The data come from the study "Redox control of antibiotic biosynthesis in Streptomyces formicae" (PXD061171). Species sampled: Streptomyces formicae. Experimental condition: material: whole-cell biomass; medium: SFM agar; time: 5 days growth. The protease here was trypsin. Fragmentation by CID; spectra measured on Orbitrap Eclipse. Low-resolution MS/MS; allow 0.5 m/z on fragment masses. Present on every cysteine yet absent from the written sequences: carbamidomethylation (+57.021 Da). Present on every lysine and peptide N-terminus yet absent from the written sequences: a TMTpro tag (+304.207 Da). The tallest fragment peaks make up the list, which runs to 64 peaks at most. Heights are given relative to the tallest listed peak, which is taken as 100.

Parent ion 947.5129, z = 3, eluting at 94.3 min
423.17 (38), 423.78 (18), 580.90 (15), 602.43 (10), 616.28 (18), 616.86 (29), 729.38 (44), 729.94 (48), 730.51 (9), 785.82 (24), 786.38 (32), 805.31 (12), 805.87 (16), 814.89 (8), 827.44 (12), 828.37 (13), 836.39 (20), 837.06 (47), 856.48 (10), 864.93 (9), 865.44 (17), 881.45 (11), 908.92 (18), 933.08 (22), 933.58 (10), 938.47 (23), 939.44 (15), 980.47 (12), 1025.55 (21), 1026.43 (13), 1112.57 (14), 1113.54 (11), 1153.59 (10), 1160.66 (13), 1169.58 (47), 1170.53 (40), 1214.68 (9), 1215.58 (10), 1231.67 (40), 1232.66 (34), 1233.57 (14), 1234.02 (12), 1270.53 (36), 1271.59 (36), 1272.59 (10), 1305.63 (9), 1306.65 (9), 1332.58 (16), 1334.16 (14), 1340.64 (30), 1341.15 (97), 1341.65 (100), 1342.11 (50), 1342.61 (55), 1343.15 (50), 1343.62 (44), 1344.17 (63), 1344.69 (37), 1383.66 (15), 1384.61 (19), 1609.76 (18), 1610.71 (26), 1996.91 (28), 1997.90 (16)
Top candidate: AVVRDPAFAPELTGSSGPFTIFTR (0.99)
Modifications: only the fixed ones; Calculated mass: 2839.5193 Da; Share of listed intensity explained: 40%; Backbone bonds with an ion: 12 of 23; Protein match: biotin carboxylase (KY5_5057c, A0A291QF60); Protein's organism: Streptomyces formicae; Stretches of unproven order: A1-F8, P10-E11, P18-T20, F22-T23
Identified fragments: 423.17 y3; 881.45 y7; 938.47 y8; 1025.55 y9; 1112.57 y10; 1169.58 y11; 1270.53 y12; 1383.66 y13; 1609.76 y15; 805.87 y15^2; 1160.66 b8; 580.90 b8^2; 1231.67 b9; 616.86 b9^2; 729.38 b11^2; 786.38 b12^2; 836.39 b13^2; 865.44 b14^2; 908.92 b15^2; 980.47 b17^2; 1153.59 b20^2; 1334.16 b23^2; 1214.68 b9-NH3; 827.44 b5-H2O or b13-H2O^2; 856.48 b14-NH3^2 or b14-H2O^2; 939.44 y8+i; 1026.43 y9+i; 1113.54 y10+i; 1170.53 y11+i; 1232.66 b9+i